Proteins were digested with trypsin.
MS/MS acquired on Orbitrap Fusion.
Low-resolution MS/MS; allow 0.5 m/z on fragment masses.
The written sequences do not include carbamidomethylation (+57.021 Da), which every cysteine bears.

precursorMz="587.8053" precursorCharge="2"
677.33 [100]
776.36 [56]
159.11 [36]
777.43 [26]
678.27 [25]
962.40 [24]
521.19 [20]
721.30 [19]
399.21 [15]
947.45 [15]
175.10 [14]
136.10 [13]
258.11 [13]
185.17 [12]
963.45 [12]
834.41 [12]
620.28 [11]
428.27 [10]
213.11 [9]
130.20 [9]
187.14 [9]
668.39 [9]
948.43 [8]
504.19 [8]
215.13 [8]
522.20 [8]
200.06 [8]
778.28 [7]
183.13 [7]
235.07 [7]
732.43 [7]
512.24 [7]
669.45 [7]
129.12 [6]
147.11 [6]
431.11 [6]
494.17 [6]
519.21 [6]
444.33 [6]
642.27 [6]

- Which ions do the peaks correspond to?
  175.10 y1, 521.19 y4, 620.28 y5, 677.33 y6, 776.36 y7, 962.40 y8, 213.11 b2, 399.21 b3, 504.19 y4-17, 185.17 a2, 159.11 immonium W, 522.20 y4 isotope, 678.27 y6 isotope, 777.43 y7 isotope, 963.45 y8 isotope

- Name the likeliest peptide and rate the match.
  VLWVGVGCER, firm

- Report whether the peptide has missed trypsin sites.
  There are none.

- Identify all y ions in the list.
  y1, y4, y5, y6, y7 and y8.

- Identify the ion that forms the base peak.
  m/z 677.33 is due to y6, that is, the last 6 residues (GVGCER), charge 1+.